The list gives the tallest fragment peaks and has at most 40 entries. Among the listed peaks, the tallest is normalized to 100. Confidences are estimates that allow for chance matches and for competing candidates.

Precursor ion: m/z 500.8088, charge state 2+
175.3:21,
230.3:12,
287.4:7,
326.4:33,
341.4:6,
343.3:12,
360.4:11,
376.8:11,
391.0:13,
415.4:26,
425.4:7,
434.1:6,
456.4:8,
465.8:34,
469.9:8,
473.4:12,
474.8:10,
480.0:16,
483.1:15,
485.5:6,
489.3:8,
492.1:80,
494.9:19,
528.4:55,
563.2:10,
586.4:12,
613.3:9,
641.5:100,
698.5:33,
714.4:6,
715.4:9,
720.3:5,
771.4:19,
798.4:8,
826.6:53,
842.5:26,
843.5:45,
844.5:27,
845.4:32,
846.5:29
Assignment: [TMT6plex]-GQLLGQR (0.99)
Modified residues: a TMT 6/10/11-plex tag on the N-terminus
Chemical formula: C40[13C]4H78N13[15N]O12
Precursor error: +0.2 ppm
Share of listed intensity explained: 50%
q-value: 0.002
Protein: WD repeat-containing protein 13 (Wdr13, Q91V09)
Location: 59-65
Species: Mus musculus
Measured neutral mass: 999.603 Da
Order not fixed by the main ion series: none
Fragment annotation: 175.3 -> y1+, 360.4 -> y3+, 473.4 -> y4+, 586.4 -> y5+, 287.4 -> b1+, 415.4 -> b2+, 528.4 -> b3+, 641.5 -> b4+, 698.5 -> b5+, 826.6 -> b6+, 343.3 -> y3-NH3+, 456.4 -> y4-NH3+, 492.1 -> prec-H2O++

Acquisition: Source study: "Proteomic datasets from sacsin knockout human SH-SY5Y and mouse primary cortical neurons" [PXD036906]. The analysed material came from Mus musculus. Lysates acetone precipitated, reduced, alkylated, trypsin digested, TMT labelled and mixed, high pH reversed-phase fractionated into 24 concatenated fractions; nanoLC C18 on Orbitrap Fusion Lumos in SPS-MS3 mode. Digested with trypsin. Peptide fragmentation: CID. Fragment tolerance: 0.5 m/z.